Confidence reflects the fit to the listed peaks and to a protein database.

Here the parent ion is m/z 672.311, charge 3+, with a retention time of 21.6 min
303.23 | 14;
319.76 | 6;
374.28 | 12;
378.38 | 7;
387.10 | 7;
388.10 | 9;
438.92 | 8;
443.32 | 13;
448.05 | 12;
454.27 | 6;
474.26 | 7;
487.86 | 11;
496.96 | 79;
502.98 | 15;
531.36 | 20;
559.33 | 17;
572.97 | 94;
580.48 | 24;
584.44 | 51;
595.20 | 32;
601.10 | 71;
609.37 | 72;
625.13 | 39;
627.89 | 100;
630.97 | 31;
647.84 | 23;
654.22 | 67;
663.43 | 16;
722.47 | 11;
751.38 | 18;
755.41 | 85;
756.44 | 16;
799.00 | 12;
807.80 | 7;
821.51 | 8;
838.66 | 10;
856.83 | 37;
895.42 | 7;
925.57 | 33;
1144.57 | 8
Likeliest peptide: (+229.16)-QNSPVTS(+79.97)PGSS(+79.97)PLAQR (fairly high) / (+229.16)-QNSPVTSPGS(+79.97)S(+79.97)PLAQR (very low)
Formula: C75[13C]4H134N23[15N]O33P2 | Theoretical neutral mass: 2013.9125 Da | Bonds covered: 8 of 15 | Neutral mass: 2013.911 Da | Order taken from the database: Q1-S3, P4-V5, T6-S7, G9-S10, P12-L13, Q15-R16
Fragment ions (top candidate):
303.23  y2
374.28  y3
378.38  b5(2+)
448.05  y9-H3PO4(2+) or y8(2+)
454.27  b2-H2O
487.86  y9-H2O(2+)
496.96  y9(2+)
531.36  a3 or y10-H3PO4(2+)
559.33  b3
580.48  y10(2+) or b9-H2O(2+)
584.44  y5
630.97  y11(2+)
751.38  y6
755.41  b5
756.44  b5 isotope
807.80  b14-H3PO4(2+)
856.83  b14(2+)
895.42  y8
925.57  b7-H3PO4

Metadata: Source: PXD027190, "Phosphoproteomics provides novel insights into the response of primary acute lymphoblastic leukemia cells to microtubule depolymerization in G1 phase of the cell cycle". The biological material was derived from Homo sapiens. The study asks which protein expression and phosphorylation changes follow microtubule depolymerization by vincristine in G1-phase primary acute lymphoblastic leukemia cells. Elutriated G1 cells were treated with vehicle or vincristine for 12 h, with or without palbociclib pretreatment to block death induction, in biological triplicate and measured by TMT-multiplexed phosphoproteomics and total proteomics. The sample: strain: ALL-5 primary acute lymphoblastic leukemia cells; material: cells (G1 phase, elutriated); health: acute lymphoblastic leukemia; medium: Iscove's Modified Dulbecco's Medium with supplements; extract: phosphopeptide enriched (TiO2 and Fe-NTA). Enzymatic digestion was performed using trypsin. MS used: Orbitrap Fusion Lumos. Fragment masses are of low resolution, good to about 0.5 m/z.